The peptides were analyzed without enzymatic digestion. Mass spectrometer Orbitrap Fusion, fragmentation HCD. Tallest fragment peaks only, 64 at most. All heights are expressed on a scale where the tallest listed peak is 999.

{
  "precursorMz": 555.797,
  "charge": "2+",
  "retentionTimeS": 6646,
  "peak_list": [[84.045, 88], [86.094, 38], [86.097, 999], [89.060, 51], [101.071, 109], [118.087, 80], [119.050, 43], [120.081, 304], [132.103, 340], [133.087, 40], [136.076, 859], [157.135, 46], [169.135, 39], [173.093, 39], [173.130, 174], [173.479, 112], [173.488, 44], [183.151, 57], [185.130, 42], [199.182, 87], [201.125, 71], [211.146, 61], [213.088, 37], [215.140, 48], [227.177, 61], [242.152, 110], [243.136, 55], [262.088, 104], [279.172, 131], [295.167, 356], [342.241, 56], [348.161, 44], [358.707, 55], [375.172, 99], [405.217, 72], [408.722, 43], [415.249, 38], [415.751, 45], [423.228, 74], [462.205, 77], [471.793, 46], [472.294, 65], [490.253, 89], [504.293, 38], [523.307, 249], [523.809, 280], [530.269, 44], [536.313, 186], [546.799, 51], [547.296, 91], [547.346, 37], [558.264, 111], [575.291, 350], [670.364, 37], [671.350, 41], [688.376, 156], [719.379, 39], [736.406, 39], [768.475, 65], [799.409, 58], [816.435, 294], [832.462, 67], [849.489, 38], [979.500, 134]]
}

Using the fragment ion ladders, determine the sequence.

The neutral mass calculated from the precursor m/z 555.797 and charge 2+ is 1109.579 Da.

Take water plus a proton (19.018) as the start and read the y series from the C-terminus:
y1 132.103: +113.085 = L/I
y2 295.167: +163.064 = Y
y3 423.228: +128.061 = Q
y4 536.313: +113.085 = L/I
Taking the last y ion from MH+ leaves 574.27 = an unresolved gap

The b ladder begins at 1.007 (a proton) and is read from the N-terminus:
b2 201.125: +200.118 = tentatively L/I + S, or T + V, order unknown
b3 348.161: +147.036 = M(+15.99)
b4 462.205: +114.044 = N
b5 575.291: +113.086 = L/I
b6 688.376: +113.085 = L/I
b7 816.435: +128.059 = Q
b8 979.500: +163.065 = Y
Between the last b ion and the whole peptide (MH+ - H2O): 113.08 = L/I

Putting the steps together: {200.118}M[+15.9949]NLLQYL. This is not a full sequence. L stands for leucine or isoleucine, which have the same mass.

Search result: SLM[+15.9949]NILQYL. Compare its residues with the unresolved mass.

SL weighs 200.116, for the gap of 200.118.
The peptide's calculated mass is 1109.579 Da.

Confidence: firm
Peak identities:
- 84.045: immonium Q-NH3
- 86.097: immonium L/I
- 101.071: immonium Q
- 132.103: y1
- 136.076: immonium Y
- 173.130: a2
- 199.182: internal IL-CO
- 201.125: b2
- 227.177: internal IL
- 242.152: internal LQ
- 262.088: internal M[+15.9949]N
- 295.167: y2
- 348.161: b3
- 375.172: internal LM[+15.9949]N
- 405.217: y3-H2O
- 423.228: y3
- 462.205: b4
- 536.313: y4
- 546.799: p-H2O(2+)
- 547.296: a5
- 558.264: b5-NH3
- 575.291: b5
- 670.364: b6-H2O
- 671.350: b6-NH3
- 688.376: b6
- 799.409: b7-NH3
- 816.435: b7
- 979.500: b8